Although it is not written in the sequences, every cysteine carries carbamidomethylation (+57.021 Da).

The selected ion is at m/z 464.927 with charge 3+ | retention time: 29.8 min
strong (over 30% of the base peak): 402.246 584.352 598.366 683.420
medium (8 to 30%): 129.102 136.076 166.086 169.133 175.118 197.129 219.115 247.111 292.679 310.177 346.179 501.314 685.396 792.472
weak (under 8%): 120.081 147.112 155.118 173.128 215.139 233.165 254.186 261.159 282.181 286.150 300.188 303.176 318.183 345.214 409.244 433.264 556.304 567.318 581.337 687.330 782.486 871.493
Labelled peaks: 120.08 imm. F, 169.13 int PV-CO, 175.12 y1, 197.13 int PV, 219.12 a2, 247.11 b2, 286.15 y2-NH3, 303.18 y2, 346.18 b6-NH3²⁺, 402.25 y3, 501.31 y4, 581.34 y5-NH3, 598.37 y5, 685.40 y6, 871.49 y8
Likeliest peptide: VM(ox)KFSVSPVVQR (prob. 99%)
Monoisotopic mass: 1391.7595 Da | Intensity explained: 50% | Backbone bonds with an ion: 8 of 11 | Source protein: Elongation factor 2 (SMACR_00852, A0A8S9A7J5) | Location: 481-492 | Species: Sordaria macrospora | Order taken from the database: V1-M2, K3-F4, S5-V6

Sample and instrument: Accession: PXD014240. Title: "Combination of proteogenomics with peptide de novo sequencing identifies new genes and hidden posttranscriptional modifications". Sample species: Sordaria macrospora. Sample conditions: strain: R19027 (wild type); genotype: wild type; genome: PRJNA391581; material: mycelium; time: 7 days; medium: BMM liquid medium; method: trypsin digestion, pH 8. The proteins had been digested by trypsin.